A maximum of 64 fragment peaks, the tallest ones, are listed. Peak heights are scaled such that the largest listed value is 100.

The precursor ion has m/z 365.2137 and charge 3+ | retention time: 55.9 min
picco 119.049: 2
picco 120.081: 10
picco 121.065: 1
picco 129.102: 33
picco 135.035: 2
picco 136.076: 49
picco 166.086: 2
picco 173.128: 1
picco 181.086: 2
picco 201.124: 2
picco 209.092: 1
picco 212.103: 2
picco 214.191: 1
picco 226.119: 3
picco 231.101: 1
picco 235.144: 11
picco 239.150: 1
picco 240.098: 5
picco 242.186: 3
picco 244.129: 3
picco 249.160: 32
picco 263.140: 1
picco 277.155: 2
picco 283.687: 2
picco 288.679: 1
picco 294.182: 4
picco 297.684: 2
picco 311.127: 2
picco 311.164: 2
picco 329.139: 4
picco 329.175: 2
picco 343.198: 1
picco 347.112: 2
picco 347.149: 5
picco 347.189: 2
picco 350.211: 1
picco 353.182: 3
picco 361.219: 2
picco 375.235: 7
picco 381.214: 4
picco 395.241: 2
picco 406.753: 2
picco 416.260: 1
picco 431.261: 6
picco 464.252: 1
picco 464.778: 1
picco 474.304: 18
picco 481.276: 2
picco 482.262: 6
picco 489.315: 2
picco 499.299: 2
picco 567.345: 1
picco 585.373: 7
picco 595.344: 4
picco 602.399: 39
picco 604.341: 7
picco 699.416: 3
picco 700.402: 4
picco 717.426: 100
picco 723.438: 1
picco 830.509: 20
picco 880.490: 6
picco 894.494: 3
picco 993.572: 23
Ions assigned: 120.081: imm F, 166.086: y(1), 240.098: b(2)-H2O, 277.155: y(2)-NH3, 294.182: y(2), 297.684: b(5)-H2O^2, 343.198: a(3), 353.182: b(3)-H2O, 381.214: y(3), 464.252: y(4)-H2O, 464.778: b(8)^2, 481.276: b(4)-H2O, 482.262: y(4), 595.344: y(5), 723.438: y(6)
Best match: QEIKITSKF (0.90)
Modifications: none
Formula: C50H84N12O15
Precursor mass error: +1.2 ppm
Explained intensity: 10%
Cleavages seen: 6 of 8
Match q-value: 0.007
Neutral mass: 1092.619 Da
Order not shown by the fragments: Q1-I3

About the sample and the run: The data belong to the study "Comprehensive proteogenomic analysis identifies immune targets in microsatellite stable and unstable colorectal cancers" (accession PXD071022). The sample was taken from Homo sapiens. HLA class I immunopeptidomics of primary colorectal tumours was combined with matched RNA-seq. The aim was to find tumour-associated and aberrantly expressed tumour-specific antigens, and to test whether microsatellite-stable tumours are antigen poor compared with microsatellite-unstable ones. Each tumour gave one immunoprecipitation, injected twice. Recorded for this sample: material: primary tumor tissue (sigmoid colon); clinical group: colon adenocarcinoma; extract: HLA class I peptides (W6/32 immunoprecipitation). Peptides analyzed as is, no protease digest. The measurements were made on Orbitrap Ascend.